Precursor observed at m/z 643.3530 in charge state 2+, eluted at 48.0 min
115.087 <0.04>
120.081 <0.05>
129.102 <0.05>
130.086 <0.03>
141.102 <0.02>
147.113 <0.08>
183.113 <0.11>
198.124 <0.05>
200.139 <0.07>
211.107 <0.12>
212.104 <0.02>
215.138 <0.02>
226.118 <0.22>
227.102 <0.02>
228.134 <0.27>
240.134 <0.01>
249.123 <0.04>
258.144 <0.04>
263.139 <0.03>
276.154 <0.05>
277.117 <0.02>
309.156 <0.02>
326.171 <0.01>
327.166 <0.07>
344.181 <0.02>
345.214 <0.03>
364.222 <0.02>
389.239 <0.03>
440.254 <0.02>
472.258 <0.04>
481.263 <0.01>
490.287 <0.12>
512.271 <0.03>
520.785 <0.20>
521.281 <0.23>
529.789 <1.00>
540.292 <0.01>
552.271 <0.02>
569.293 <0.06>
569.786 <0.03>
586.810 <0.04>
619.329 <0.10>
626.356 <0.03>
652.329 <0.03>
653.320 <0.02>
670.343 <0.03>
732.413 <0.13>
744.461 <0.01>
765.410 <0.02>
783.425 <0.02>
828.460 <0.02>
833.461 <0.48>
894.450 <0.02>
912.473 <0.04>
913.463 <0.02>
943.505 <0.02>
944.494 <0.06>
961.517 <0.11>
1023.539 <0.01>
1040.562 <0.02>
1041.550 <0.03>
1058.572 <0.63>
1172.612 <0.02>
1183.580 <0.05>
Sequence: INPQTLETLEK [99%]
Elemental formula: C56H96N14O20
Calculated mass: 1284.6925 Da
Intensity explained: 85%
Measured neutral mass: 1284.691 Da
Residues whose order the peaks leave open: none
Assignments: 147.113 = y1 | 276.154 = y2 | 389.239 = y3 | 490.287 = y4 | 619.329 = y5 | 732.413 = y6 | 833.461 = y7 | 961.517 = y8 | 481.263 = y8^2 | 1058.572 = y9 | 529.789 = y9^2 | 1172.612 = y10 | 586.810 = y10^2 | 228.134 = b2 | 129.102 = y1-H2O | 130.086 = y1-NH3 | 258.144 = y2-H2O | 943.505 = y8-H2O | 944.494 = y8-NH3 | 472.258 = y8-H2O^2 | 1040.562 = y9-H2O | 1041.550 = y9-NH3 | 520.785 = y9-H2O^2 | 521.281 = y9-NH3^2 | 211.107 = b2-NH3 | 200.139 = a2 | 198.124 = int. PQ-CO | 212.104 = int. NP | 215.138 = int. TL | 226.118 = int. PQ | 309.156 = int. PQT-H2O | 326.171 = int. TLE-H2O | 327.166 = int. PQT | 344.181 = int. TLE | 569.293 = int. PQTLE | 670.343 = int. PQTLET

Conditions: The biological source of the sample is Homo sapiens. The digesting enzyme was trypsin. Method used for fragmentation: HCD.